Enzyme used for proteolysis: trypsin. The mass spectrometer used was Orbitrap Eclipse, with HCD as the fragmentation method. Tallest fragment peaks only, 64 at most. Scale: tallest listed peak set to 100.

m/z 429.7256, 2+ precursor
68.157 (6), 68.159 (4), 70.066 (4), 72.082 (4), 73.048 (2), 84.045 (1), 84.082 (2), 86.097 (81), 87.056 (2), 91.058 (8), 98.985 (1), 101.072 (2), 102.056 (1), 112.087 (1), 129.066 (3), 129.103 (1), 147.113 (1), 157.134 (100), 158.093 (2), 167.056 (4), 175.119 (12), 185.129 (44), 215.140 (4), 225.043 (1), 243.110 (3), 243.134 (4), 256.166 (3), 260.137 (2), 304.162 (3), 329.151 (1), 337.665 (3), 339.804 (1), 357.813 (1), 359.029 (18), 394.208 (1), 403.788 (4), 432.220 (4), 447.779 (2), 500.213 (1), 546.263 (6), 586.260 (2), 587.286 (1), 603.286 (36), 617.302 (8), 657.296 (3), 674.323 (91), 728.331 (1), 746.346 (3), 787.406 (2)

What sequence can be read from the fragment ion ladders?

Precursor m/z 429.7256 at 2+ works out to 857.437 Da neutral mass.

y series, C-terminal residue first, counted from water plus a proton (19.018):
y1 175.119: +156.101 = R
y2 304.162: +129.043 = E
y3 432.220: +128.058 = Q
y4 546.263: +114.043 = N
y5 603.286: +57.023 = G
y6 674.323: +71.037 = A
y7 787.406: +113.083 = L/I
Subtract the last y ion from the whole peptide (MH+): 71.04 = A

Reading from the N-terminal end, the b series starts at a proton (1.007):
b2 185.129: +184.122 = a mass that would fit A + L/I
b3 256.166: +71.037 = A

The peptide in the match is ALAGNQER, at 857.436 Da by calculation. The ladders do not distinguish L from I.

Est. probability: 99%
Peak identities:
84.045 imm. E-H2O
86.097 imm. L/I
87.056 imm. N
101.072 imm. Q
102.056 imm. E
112.087 imm. R-NH3
129.066 int(AG)
157.134 a2
158.093 y1-NH3
175.119 y1
185.129 b2
243.110 int(NQ)
256.166 b3
304.162 y2
329.151 y6-NH3²⁺
337.665 y6²⁺
394.208 y7²⁺
432.220 y3
546.263 y4
586.260 y5-NH3
603.286 y5
657.296 y6-NH3
674.323 y6
787.406 y7